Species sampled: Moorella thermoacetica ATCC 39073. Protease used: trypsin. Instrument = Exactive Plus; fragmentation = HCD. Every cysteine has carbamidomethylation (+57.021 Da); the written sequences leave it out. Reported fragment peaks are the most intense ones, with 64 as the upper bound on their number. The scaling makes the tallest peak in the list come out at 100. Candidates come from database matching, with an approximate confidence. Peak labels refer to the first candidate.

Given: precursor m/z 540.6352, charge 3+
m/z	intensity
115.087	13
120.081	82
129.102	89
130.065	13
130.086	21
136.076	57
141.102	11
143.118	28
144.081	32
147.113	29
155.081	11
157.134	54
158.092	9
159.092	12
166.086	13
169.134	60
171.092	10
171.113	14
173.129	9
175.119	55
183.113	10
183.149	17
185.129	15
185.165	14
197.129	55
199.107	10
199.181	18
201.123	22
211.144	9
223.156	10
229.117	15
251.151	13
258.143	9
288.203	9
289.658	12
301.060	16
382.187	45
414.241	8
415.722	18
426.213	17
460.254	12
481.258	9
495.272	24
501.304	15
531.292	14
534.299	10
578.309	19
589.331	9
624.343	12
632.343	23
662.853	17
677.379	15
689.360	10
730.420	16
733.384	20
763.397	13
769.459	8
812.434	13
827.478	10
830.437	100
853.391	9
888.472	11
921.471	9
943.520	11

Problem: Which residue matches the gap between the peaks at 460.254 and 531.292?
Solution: Gap of 71.038 observed, consistent with residue mass 71.037 for alanine (A).

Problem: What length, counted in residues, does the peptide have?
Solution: Number of residues: 15.

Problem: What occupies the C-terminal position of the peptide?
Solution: It is lysine (K).

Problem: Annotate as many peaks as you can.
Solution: 147.113 y1, 460.254 y4, 531.292 y5, 733.384 y7, 830.437 y8, 415.722 y8²⁺, 943.520 y9, 662.853 y12²⁺, 197.129 b2, 677.379 b6, 129.102 y1-H2O, 130.086 y1-NH3, 258.143 y2-NH3, 812.434 y8-H2O, 169.134 a2, 382.187 int(PFH), 481.258 int(VPFH), 495.272 int(PFHI), 578.309 int(PVPFH), 120.081 imm(F)

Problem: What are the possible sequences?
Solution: VPVPFHIPTTAGQQK, probability 0.99

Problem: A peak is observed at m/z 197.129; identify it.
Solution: The peak at m/z 197.129 belongs to b2, i.e. the first 2 residues (VP), charge 1+.

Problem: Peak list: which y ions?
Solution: y1, y4, y5, y7, y8, y9 and y12.

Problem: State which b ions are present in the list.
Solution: b2 and b6.